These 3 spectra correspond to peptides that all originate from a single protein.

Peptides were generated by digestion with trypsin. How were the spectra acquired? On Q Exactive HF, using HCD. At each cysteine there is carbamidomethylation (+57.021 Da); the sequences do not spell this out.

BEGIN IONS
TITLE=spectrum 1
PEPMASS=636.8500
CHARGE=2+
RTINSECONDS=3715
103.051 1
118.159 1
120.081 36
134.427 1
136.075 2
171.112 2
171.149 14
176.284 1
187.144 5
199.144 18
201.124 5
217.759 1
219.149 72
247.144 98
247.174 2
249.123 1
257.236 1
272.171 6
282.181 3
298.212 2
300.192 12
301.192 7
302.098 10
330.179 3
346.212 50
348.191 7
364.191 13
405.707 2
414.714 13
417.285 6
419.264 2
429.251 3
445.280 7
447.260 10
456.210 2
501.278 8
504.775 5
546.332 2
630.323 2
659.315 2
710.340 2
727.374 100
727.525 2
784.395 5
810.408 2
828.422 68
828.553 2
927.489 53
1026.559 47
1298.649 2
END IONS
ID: FVVVTPETQPR
ID confidence: 99%
Close rivals: none in contention
Assignments:
y2	272.17
y4	501.28
y5	630.32
y6	727.37
y6 2+	364.19
y7	828.42
y7 2+	414.71
y8	927.49
y9	1026.56
b2	247.14
b3	346.21
b4	445.28
b5	546.33
y6-NH3	710.34
y7-H2O	810.41
y7-H2O 2+	405.71
y9-H2O 2+	504.78
a2	219.15
a4	417.29
int(VV-CO)	171.15
int(VV)	199.14
int(VT)	201.12
int(VVT-H2O)	282.18
int(VVV)	298.21
int(VVT)	300.19
int(PETQ)	456.21
imm(F)	120.08

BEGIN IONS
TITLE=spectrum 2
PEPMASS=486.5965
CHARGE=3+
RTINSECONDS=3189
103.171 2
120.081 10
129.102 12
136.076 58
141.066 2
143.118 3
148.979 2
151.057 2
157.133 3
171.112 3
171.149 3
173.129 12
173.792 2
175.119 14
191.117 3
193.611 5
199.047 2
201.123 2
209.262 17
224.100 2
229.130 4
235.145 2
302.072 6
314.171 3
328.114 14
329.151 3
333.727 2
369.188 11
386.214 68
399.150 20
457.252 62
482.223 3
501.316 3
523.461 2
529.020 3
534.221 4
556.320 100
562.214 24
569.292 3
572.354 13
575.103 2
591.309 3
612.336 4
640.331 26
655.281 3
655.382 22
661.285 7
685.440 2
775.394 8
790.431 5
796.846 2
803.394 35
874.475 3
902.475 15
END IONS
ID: KIPDDAYVVAPNR
ID confidence: 99%
Close rivals: none in contention
Assignments:
y1	175.12
y3	386.21
y3 2+	193.61
y4	457.25
y4 2+	229.13
y5	556.32
y6	655.38
b5	569.29
b6	640.33
b7	803.39
y3-NH3	369.19
a6	612.34
a7	775.39
int(VA-CO)	143.12
int(VA)	171.11
int(PDD)	328.11
int(PDDA)	399.15
int(PDDAY)	562.21
int(PDDAYV)	661.29
imm(Y)	136.08

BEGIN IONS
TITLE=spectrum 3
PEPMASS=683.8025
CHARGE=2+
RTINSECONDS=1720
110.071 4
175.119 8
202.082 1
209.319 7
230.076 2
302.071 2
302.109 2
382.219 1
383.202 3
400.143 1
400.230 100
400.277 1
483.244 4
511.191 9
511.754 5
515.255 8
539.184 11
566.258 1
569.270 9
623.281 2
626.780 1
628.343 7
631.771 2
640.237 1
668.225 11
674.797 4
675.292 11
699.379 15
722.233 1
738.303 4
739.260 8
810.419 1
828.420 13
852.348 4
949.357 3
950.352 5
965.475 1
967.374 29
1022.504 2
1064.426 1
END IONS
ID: NDDGHEALDPQR
ID confidence: 99%
Close rivals: none in contention
Assignments:
y1	175.12
y3	400.23
y4	515.26
y5	628.34
y6	699.38
y7	828.42
y8	965.48
y8 2+	483.24
y9	1022.50
y9 2+	511.75
y10 2+	569.27
y11 2+	626.78
b2	230.08
b5	539.18
b6	668.23
b7	739.26
b8	852.35
b9	967.37
b10	1064.43
y3-H2O	382.22
y3-NH3	383.20
b7-NH3	722.23
b9-H2O	949.36
b9-NH3	950.35
a2	202.08
a5	511.19
p-H2O 2+	674.80
p-NH3 2+	675.29
imm(H)	110.07

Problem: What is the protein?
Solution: Dipeptidase (BSQ49_05420, A0A3Q8CXH2, Liquorilactobacillus hordei).

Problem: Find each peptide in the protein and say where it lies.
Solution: NDDGHEALDPQR (29-40), FVVVTPETQPR (41-51), KIPDDAYVVAPNR (180-192).

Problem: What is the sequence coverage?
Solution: Coverage 8% (36/469 residues).